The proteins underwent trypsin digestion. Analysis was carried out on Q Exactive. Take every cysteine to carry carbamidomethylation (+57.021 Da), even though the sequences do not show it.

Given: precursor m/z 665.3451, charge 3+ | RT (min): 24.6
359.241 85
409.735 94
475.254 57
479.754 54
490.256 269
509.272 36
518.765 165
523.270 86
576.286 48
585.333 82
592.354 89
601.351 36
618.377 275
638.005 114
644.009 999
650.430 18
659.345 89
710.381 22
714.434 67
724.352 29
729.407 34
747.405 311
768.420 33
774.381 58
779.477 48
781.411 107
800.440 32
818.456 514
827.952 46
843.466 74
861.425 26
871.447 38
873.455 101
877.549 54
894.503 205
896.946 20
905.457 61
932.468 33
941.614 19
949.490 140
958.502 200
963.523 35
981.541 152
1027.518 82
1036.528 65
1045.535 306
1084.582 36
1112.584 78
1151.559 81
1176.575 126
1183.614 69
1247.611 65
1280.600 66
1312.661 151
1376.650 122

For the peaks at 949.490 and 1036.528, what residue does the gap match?
Measured gap 87.038 versus residue mass 87.032: a match to serine (S).

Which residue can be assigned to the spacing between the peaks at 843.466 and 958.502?
Taking the difference yields 115.036, in agreement with aspartate (D), residue mass 115.027.

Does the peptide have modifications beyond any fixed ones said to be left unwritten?
Yes (oxidation on M3).

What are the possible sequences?
AIM[+15.9949]RLLEDSMAEKMLAR (near certain, 99%)

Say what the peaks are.
644.009 (p-64^3), 818.456 (y7), 1045.535 (b9), 618.377 (y5), 894.503 (b8-64), 958.502 (b8), 518.765 (y9^2), 981.541 (b9-64), 1312.661 (b12-64), 949.490 (y8), 1176.575 (b10), 1376.650 (b12), 873.455 (y15-64^2), 409.735 (y7^2), 659.345 (p-18^3), 523.270 (b9^2), 359.241 (y3), 1027.518 (b9-18), 1151.559 (y10), 1112.584 (b10-64), 843.466 (b7), 1183.614 (b11-64), 714.434 (b6), 1280.600 (y11), 1247.611 (b11), 1036.528 (y9), 905.457 (y15^2), 475.254 (y8^2), 479.754 (b8^2), 576.286 (y10^2), 779.477 (b7-64), 601.351 (b5), 729.407 (y6-18), 932.468 (y8-17), 800.440 (y7-18), 896.946 (y15-17^2)

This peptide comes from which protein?
Chaperone protein ClpC1, chloroplastic (CLPC1, Q9FI56), residues 871 to 887; it is shared, with other genes numbering 1.

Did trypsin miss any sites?
Missed cleavage count: 2; located after R4 and K13.